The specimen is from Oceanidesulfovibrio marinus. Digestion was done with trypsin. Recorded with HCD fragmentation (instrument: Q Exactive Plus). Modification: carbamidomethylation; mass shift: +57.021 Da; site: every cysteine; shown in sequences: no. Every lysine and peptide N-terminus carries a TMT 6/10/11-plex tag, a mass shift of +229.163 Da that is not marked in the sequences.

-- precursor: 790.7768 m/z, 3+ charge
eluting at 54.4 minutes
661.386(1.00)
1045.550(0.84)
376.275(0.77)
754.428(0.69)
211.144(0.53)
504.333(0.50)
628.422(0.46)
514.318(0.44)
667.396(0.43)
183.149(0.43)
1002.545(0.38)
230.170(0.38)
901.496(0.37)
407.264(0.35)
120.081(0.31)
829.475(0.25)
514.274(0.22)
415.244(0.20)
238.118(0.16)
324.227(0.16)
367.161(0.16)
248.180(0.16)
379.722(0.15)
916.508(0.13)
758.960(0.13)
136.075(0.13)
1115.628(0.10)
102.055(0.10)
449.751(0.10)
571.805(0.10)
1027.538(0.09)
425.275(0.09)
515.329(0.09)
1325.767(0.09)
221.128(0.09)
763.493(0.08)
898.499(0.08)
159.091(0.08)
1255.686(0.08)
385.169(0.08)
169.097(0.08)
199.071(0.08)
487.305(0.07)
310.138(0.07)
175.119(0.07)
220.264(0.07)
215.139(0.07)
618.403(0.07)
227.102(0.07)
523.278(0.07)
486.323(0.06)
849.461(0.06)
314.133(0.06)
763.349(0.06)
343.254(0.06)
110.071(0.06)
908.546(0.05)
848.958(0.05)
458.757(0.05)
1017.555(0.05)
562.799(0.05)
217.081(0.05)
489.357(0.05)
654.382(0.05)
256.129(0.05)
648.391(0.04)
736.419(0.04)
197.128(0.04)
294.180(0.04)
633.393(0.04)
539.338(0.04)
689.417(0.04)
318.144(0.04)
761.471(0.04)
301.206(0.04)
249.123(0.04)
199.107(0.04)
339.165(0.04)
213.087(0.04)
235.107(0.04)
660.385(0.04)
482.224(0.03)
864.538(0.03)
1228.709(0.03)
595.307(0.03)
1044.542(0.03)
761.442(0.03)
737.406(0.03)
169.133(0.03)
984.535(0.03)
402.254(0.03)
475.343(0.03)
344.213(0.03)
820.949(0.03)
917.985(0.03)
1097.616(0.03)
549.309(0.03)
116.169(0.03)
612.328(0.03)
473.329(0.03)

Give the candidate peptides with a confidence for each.
NAVFPASEPLLTFSYQK (prob. 0.99)

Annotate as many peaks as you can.
y1 = 376.275 | y2 = 504.333 | y3 = 667.396 | y4 = 754.428 | y5 = 901.496 | y6 = 1002.545 | y7 = 1115.628 | y8 = 1228.709 | y9 = 1325.767 | b1 = 344.213 | b3 = 514.318 | b4 = 661.386 | b6 = 829.475 | b7 = 916.508 | b8 = 1045.550 | b10 = 1255.686 | y2-NH3 = 487.305 | y4-H2O = 736.419 | y4-NH3 = 737.406 | y6-H2O = 984.535 | y7-H2O = 1097.616 | y7-H2O++ = 549.309 | y9-H2O++ = 654.382 | b7-H2O = 898.499 | b8-H2O = 1027.538 | a3 = 486.323 | a4 = 633.393 | a8 = 1017.555 | int PA = 169.097 | int PL-CO = 183.149 | int LT-H2O = 197.128 | int SE-H2O = 199.071 | int EP-CO = 199.107 | int PL = 211.144 | int LT = 215.139 | int SE = 217.081 | int TF-CO = 221.128 | int EP = 227.102 | int FS = 235.107 | int PAS-H2O = 238.118 | int TF = 249.123 | int PAS = 256.129 | int SEP = 314.133 | int PLL = 324.227 | int PASE = 385.169 | int PLLT = 425.275 | int PASEP = 482.224 | int PASEPL = 595.307 | imm(E) = 102.055 | imm(F) = 120.081 | imm(Y) = 136.075 | tag ion = 230.170

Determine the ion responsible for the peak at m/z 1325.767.
The peak at m/z 1325.767 is the ion y9, which here means the last 9 residues (PLLTFSYQK), charge 1+.

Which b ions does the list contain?
b1, b3, b4, b6, b7, b8 and b10.

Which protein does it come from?
Hydrogenase (DQK91_21735, A0A6P1ZDL0), residues 59 to 75 (not unique: other genes encoding it, 1).